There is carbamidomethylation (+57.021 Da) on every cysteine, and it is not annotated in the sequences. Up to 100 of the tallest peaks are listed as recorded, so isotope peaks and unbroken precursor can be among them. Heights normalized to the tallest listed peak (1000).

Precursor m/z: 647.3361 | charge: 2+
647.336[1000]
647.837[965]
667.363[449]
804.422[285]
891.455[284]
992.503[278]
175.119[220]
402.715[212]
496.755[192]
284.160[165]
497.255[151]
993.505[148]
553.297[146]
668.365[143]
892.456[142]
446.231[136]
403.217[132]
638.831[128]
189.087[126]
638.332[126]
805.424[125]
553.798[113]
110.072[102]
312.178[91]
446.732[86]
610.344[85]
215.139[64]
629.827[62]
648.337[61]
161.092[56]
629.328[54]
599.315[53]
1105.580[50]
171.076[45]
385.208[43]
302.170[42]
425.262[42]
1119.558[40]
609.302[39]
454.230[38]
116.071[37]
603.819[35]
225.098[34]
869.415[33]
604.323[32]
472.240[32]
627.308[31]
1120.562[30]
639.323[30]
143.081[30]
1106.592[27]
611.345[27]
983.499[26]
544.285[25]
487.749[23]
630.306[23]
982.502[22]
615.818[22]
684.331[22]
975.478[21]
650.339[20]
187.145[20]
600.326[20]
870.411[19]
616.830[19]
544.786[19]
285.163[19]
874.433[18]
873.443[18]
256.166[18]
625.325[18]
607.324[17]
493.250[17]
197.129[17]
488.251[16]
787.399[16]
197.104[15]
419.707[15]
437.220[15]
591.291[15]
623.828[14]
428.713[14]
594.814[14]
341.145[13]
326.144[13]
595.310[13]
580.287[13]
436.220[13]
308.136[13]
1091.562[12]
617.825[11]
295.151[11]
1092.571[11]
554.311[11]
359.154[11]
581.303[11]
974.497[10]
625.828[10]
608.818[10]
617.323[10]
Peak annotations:
110.072: imm H
161.092: a2
171.076: b2-18
175.119: y1
187.145: internal-TI-28
189.087: b2
197.104: internal-SH-28
197.129: internal-TI-18
215.139: internal-TI
225.098: internal-SH
284.160: b3-18
285.163: b3-18 13C
295.151: y2-17
302.170: b3
308.136: internal-TSH-18
312.178: y2
326.144: internal-TSH
385.208: b4-18
402.715: y7^2
403.217: internal-TITS
425.262: y3
446.231: y8^2
446.732: y8^2 13C
472.240: b5-18
487.749: y9-18^2
488.251: y9-18^2 13C
496.755: y9^2
497.255: y9^2 13C
553.297: y10^2
553.798: y10^2 13C
594.814: y11-18^2
595.310: y11-18^2 13C
599.315: a6
603.819: y11^2
604.323: y11^2 13C
609.302: b6-18
610.344: y5
611.345: y5 13C
627.308: b6
638.332: prec-18^2
638.831: prec-18^2 13C
647.336: prec^2
647.837: prec^2 13C
648.337: prec^2 13C2
650.339: y6-17
667.363: y6
668.365: y6 13C
684.331: b7
787.399: y7-17
804.422: y7
805.424: y7 13C
869.415: b9
870.411: b9 13C
873.443: y8-18
874.433: y8-17
891.455: y8
892.456: y8 13C
974.497: y9-18
975.478: y9-17
982.502: b10
983.499: b10 13C
992.503: y9
993.505: y9 13C
1091.562: a11
1092.571: a11 13C
1105.580: y10
1106.592: y10 13C
1119.558: b11
1120.562: b11 13C
Peptide: STITSHGGQIHR
ID confidence: 0.99
Next best: none close
Formula: C53H88N20O18; Precursor mass error: -0.7 ppm; Observed mass: 1292.658 Da

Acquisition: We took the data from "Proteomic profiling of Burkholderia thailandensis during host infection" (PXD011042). Organisms in this study: Homo sapiens and Burkholderia thailandensis. Experimental condition: extract: total lysate (input); fraction: gel band 9. Protease for the digest: trypsin. Source instrument: Q Exactive.